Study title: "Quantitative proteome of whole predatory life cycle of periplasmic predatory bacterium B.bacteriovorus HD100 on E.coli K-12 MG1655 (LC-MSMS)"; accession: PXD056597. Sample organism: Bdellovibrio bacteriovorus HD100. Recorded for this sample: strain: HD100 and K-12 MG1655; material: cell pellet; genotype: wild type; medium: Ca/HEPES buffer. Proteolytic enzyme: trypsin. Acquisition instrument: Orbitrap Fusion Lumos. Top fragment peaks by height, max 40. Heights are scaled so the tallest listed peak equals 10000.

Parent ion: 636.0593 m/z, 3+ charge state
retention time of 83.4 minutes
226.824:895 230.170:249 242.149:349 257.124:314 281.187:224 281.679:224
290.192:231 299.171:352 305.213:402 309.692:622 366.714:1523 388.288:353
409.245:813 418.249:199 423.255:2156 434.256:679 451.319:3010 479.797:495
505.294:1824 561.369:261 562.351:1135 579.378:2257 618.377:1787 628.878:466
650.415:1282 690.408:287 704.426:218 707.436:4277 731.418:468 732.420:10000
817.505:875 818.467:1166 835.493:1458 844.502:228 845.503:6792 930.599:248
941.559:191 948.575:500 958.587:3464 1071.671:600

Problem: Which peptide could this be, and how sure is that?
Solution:
- [TMTpro]-EALNLLIQGAQK[TMTpro] (99%)

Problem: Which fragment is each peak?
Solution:
- y1, 451.319
- y2, 579.378
- y2++, 290.192
- y3, 650.415
- y4, 707.436
- y5, 835.493
- y5++, 418.249
- y6, 948.575
- b1, 434.256
- b2, 505.294
- b3, 618.377
- b4, 732.420
- b5, 845.503
- b6, 958.587
- b7, 1071.671
- y2-H2O, 561.369
- y2-NH3, 562.351
- y2-NH3++, 281.679
- y4-NH3, 690.408
- y5-NH3, 818.467
- b6-NH3, 941.559
- a4, 704.426
- a5, 817.505
- int. IQ, 242.149
- int. QGA, 257.124
- int. ALN, 299.171
- whole tag, 305.213